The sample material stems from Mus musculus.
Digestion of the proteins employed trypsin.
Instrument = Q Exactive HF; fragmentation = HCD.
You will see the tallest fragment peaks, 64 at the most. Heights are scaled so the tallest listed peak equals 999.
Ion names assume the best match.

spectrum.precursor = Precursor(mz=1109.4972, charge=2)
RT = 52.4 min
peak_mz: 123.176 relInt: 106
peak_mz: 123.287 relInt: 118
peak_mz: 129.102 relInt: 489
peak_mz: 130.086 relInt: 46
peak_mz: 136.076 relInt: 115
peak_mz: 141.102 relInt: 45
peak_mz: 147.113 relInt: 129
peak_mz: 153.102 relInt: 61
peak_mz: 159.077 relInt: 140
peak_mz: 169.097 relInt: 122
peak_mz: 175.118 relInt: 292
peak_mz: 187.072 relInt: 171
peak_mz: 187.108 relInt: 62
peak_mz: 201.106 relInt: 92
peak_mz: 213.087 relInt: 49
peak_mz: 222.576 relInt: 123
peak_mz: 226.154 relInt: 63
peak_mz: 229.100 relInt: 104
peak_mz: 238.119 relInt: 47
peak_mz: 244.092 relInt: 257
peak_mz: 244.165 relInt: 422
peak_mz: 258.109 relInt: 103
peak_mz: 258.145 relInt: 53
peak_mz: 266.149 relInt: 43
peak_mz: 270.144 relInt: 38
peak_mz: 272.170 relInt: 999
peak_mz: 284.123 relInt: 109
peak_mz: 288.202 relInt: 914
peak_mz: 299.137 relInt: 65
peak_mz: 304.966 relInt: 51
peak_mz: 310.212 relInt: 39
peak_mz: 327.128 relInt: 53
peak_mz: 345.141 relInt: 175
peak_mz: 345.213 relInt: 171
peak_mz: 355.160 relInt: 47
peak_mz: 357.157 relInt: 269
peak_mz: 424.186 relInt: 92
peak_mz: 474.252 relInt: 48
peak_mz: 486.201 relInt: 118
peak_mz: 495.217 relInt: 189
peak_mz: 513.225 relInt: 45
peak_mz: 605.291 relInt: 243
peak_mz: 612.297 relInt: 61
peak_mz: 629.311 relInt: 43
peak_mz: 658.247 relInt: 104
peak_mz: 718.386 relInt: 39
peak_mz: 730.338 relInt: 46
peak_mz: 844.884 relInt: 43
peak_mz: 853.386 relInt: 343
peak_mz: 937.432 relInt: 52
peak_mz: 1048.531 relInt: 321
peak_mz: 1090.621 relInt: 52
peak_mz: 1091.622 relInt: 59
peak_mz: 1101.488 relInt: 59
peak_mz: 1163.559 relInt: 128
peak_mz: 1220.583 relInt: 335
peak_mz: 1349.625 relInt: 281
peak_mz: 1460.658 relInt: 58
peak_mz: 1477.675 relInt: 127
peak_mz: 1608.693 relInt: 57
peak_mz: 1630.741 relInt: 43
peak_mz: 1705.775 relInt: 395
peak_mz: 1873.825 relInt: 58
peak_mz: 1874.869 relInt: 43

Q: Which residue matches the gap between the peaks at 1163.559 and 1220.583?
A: With a residue mass of 57.021, glycine (G) matches the gap of 57.024.

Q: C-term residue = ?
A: K (lysine).

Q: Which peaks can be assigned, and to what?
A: 147.113 -> y1 | 244.165 -> y2 | 345.213 -> y3 | 474.252 -> y4 | 605.291 -> y5 | 718.386 -> y6 | 1048.531 -> y10 | 1163.559 -> y11 | 1220.583 -> y12 | 1349.625 -> y13 | 1477.675 -> y14 | 1608.693 -> y15 | 1705.775 -> y16 | 853.386 -> y16(2+) | 937.432 -> y18(2+) | 187.072 -> b2 | 244.092 -> b3 | 345.141 -> b4 | 513.225 -> b6 | 1873.825 -> b19 | 129.102 -> y1-H2O | 130.086 -> y1-NH3 | 226.154 -> y2-H2O | 1460.658 -> y14-NH3 | 730.338 -> y14-H2O(2+) | 844.884 -> y16-NH3(2+) | 327.128 -> b4-H2O | 424.186 -> b5-H2O | 495.217 -> b6-H2O | 159.077 -> a2 | 141.102 -> internal PA-CO | 169.097 -> internal PA | 201.106 -> internal PM-CO | 229.100 -> internal PM | 258.109 -> internal QE | 266.149 -> internal PAP | 270.144 -> internal TPA | 357.157 -> internal PMQ | 486.201 -> internal PMQE | 658.247 -> internal PMQEGN[Deamidated]

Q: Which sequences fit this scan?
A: DAGTPAPMQEGN[Deamidated]GTTAIMETPK (99%)

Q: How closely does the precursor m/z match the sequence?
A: The computed m/z is 1109.5038; the error is therefore -5.9 ppm.

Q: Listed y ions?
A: y1, y2, y3, y4, y5, y6, y10, y11, y12, y13, y14, y15, y16 and y18.

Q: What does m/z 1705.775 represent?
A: m/z 1705.775 is identified as y16, representing the last 16 residues (PMQEGNGTTAIMETPK), charge 1+.

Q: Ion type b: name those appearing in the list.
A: b2, b3, b4, b6 and b19.